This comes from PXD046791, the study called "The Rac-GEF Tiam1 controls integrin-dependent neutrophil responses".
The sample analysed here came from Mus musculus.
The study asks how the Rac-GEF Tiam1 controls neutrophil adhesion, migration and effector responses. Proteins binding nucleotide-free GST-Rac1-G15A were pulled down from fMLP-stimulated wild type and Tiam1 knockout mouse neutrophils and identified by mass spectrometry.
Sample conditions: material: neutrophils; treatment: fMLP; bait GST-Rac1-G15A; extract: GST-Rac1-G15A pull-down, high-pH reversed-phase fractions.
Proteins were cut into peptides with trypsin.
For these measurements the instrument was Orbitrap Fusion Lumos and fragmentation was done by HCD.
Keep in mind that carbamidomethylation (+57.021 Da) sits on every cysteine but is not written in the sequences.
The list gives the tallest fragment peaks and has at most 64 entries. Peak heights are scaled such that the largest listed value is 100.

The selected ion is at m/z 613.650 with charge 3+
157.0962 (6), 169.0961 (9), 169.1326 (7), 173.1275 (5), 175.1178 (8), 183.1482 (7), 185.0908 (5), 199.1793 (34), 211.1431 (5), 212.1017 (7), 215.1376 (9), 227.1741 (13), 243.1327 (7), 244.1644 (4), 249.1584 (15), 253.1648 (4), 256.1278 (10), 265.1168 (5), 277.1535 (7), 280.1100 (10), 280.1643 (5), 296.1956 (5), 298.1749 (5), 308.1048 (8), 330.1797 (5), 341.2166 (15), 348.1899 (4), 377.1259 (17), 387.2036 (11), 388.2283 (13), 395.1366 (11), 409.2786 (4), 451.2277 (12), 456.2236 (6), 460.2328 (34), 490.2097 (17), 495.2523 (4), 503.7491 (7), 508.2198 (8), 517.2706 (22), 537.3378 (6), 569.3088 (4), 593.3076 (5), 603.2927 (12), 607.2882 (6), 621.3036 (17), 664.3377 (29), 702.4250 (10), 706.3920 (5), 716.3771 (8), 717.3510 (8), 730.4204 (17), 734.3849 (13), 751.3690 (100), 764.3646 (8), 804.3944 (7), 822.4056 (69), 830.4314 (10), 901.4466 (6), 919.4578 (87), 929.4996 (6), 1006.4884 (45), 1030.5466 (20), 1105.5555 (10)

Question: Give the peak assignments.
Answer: 157.0962 [internal SP-CO], 169.0961 [internal PA], 175.1178 [y1], 185.0908 [internal SP], 199.1793 [a2], 227.1741 [b2], 256.1278 [internal SPA], 280.1100 [internal CF-CO], 308.1048 [internal CF], 330.1797 [internal FSL-H2O], 348.1899 [internal FSL], 377.1259 [internal CFS-H2O], 387.2036 [b3], 388.2283 [y3], 395.1366 [internal CFS], 451.2277 [y8-H2O 2+], 460.2328 [y8 2+], 503.7491 [y9 2+], 508.2198 [internal ICFS], 517.2706 [y4], 593.3076 [a5], 603.2927 [b5-H2O], 621.3036 [b5], 664.3377 [y5], 706.3920 [a6], 716.3771 [b6-H2O], 734.3849 [b6], 751.3690 [y6], 804.3944 [y7-H2O], 822.4056 [y7], 901.4466 [y8-H2O], 919.4578 [y8], 1006.4884 [y9], 1105.5555 [y10]

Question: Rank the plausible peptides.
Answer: LICFSLVSPASFENVR
Est. probability: 99%
Not ruled out: none

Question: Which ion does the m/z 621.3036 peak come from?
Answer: The peak at m/z 621.3036 is b5: the first 5 residues (LICFS), charge 1+.